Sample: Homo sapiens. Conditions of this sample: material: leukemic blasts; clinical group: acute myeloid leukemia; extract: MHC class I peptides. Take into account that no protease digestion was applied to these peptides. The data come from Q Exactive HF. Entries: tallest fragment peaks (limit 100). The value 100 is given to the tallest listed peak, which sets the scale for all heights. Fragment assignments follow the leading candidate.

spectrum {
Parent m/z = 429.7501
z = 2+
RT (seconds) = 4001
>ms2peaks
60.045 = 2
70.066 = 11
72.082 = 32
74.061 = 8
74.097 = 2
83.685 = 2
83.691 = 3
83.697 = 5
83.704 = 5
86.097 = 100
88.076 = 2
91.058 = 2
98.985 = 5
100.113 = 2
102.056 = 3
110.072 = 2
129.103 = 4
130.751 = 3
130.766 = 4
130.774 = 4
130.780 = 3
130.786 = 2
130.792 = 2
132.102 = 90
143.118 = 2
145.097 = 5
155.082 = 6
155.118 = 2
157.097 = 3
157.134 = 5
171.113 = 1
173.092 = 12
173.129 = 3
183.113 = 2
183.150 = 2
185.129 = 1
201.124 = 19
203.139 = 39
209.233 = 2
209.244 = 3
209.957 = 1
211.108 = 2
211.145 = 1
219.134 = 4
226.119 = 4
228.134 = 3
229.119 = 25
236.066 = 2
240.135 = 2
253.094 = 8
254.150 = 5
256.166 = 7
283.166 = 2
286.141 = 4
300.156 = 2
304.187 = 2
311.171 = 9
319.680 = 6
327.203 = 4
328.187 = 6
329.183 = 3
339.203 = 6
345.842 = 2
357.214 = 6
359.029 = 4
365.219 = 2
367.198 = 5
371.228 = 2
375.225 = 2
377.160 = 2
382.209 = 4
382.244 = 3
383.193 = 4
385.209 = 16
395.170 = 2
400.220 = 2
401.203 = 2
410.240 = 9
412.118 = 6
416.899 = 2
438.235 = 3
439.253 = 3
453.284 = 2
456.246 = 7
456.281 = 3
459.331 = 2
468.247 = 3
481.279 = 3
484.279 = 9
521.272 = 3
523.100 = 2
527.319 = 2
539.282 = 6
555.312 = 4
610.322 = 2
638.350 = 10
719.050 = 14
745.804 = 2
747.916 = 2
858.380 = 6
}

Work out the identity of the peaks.
132.10 = y1 +L, 203.14 = y2 +A, 304.19 = y3 +T, 375.23 = y4 +A, 229.12 = b2 +VE, 328.19 = b3 +V, 385.21 = b4 +G, 484.28 = b5 +V, 555.31 = b6 +A, 185.13 = y2-18, 357.21 = y4-18, 456.28 = y5-18, 211.11 = b2-18, 367.20 = b4-18, 638.35 = b7-18, 201.12 = a2, 527.32 = a6, 129.10 = internal-VG-28, 143.12 = internal-VA-28, 145.10 = internal-AT-28, 155.08 = internal-AT-18, 157.10 = internal-VG, 171.11 = internal-VA, 173.09 = internal-AT, 228.13 = internal-GVA, 256.17 = internal-VGV, 286.14 = internal-EVG, 327.20 = internal-VGVA, 329.18 = internal-GVAT, 72.08 = imm. V, 74.06 = imm. T, 86.10 = imm. L/I, 102.06 = imm. E

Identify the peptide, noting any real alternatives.
VEVGVATAL, firm, 99%

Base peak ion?
What appears at m/z 86.097 is imm. L/I, namely the immonium ion of leucine or isoleucine.